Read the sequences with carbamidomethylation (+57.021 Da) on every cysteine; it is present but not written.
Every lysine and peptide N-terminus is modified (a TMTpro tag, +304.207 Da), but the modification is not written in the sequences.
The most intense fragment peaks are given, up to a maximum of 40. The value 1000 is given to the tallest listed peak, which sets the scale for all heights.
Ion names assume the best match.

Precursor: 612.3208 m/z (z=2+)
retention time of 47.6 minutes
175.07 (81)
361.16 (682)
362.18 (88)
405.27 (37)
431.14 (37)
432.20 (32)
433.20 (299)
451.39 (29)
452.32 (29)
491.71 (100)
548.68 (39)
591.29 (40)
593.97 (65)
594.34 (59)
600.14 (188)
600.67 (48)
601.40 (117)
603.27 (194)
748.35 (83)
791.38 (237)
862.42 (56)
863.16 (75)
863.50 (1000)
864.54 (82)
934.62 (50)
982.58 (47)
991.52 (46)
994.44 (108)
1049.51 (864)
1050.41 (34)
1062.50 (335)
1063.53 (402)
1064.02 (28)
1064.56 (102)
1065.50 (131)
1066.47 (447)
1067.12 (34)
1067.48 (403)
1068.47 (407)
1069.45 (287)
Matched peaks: 175.07 -> y1 | 361.16 -> y3 | 791.38 -> y7 | 862.42 -> y8 | 362.18 -> b1 | 433.20 -> b2 | 601.40 -> b4 | 748.35 -> b5 | 863.50 -> b6 | 934.62 -> b7 | 1049.51 -> b8 | 405.27 -> a2 | 603.27 -> parent-H2O^2+ | 864.54 -> b6 isotope | 1050.41 -> b8 isotope
What it could be:
1. GAPAFDADR (prob. 0.99)
Chemical formula: C47[13C]7H83N13[15N]2O17; Intensity explained: 53%; Protein's organism: Streptomyces formicae; Measured neutral mass: 1222.627 Da; Order not fixed by the main ion series: P3-A4

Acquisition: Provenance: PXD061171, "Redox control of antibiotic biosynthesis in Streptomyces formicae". Material from Streptomyces formicae was analysed. Recorded for this sample: material: whole-cell biomass; medium: SFM agar; time: 5 days growth. Peptides were generated by digestion with trypsin. Instrument and fragmentation method: Orbitrap Eclipse, CID. MS2 resolution: low (0.5 m/z tolerance).